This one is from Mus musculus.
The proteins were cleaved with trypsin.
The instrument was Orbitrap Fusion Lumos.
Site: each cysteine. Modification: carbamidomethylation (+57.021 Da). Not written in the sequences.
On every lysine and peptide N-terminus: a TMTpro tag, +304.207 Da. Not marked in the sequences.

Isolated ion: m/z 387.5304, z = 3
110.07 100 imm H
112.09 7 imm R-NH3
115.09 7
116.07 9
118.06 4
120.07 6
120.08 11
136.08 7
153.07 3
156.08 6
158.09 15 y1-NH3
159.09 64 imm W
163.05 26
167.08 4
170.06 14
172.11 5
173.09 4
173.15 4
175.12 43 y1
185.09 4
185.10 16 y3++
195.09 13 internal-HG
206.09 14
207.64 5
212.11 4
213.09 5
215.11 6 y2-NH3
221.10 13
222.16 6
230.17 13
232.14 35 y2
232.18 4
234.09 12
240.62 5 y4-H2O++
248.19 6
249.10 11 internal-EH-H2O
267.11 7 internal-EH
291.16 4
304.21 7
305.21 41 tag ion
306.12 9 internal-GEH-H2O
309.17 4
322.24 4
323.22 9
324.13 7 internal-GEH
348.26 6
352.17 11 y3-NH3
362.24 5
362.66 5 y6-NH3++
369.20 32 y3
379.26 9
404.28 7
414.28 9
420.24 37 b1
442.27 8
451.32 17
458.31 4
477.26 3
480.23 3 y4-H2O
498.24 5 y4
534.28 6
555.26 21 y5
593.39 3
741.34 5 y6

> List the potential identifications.
1. DWGEHGR: 99%